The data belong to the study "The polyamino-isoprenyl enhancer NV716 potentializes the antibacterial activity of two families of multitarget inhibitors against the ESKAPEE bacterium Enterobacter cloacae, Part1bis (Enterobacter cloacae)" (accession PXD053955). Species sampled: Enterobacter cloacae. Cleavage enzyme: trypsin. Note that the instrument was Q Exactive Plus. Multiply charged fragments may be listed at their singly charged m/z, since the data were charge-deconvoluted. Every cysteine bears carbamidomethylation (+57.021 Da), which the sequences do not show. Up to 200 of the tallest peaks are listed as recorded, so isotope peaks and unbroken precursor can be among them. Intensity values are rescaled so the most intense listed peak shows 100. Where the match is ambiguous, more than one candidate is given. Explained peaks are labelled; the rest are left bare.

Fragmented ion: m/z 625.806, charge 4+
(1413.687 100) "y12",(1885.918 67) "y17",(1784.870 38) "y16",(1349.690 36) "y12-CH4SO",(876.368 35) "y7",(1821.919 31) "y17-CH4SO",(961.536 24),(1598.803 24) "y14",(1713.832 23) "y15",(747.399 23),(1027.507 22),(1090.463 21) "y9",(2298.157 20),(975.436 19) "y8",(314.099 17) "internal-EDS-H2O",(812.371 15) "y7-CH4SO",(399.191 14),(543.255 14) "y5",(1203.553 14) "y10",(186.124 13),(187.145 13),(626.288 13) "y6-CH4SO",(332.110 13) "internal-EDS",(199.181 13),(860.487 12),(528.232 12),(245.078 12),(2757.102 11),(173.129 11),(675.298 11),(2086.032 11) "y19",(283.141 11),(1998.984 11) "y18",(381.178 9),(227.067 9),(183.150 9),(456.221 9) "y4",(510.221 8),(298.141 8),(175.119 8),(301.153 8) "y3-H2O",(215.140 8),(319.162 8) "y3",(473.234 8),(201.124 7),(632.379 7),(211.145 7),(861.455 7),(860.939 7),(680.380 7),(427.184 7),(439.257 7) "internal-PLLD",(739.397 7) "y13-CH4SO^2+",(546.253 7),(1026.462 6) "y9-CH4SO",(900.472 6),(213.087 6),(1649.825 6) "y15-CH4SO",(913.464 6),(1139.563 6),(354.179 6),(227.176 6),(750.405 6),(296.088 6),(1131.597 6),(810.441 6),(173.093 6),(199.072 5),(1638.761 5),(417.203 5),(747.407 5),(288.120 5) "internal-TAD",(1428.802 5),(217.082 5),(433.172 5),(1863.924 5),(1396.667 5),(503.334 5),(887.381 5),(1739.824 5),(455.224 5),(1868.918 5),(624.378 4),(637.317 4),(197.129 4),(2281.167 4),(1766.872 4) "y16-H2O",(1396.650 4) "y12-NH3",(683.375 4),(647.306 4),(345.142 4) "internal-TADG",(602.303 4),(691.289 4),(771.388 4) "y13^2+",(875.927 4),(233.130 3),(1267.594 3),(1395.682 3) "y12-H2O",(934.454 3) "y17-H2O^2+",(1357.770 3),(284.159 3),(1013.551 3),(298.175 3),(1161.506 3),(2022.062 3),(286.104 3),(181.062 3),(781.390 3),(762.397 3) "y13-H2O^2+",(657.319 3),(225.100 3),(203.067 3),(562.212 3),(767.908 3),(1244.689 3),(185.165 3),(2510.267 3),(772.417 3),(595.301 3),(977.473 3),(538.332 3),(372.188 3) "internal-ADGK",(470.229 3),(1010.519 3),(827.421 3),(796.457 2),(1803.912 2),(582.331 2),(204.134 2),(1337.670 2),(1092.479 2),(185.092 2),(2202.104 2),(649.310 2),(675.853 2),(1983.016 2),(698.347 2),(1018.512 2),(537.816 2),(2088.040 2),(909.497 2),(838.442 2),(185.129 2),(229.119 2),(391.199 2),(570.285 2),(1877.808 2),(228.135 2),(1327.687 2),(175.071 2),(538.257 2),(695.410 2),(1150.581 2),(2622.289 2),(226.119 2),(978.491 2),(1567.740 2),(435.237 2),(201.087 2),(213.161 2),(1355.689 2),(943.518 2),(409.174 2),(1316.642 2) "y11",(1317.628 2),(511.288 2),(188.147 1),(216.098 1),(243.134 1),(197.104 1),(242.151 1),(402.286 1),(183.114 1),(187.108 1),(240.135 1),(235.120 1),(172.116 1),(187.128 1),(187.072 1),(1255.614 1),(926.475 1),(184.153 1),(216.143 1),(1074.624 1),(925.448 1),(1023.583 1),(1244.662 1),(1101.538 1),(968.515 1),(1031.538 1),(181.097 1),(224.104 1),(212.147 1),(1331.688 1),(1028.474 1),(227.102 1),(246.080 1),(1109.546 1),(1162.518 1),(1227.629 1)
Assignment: GIEDSLTADGKPLLDVWM[Oxidation]SHGDK (0.98)
Modifications: oxidation on M18
Monoisotopic mass: 2499.1952 Da
Cleavages seen: 16 of 22
Order not shown by the fragments: G1-D4, W17-M18, G21-K23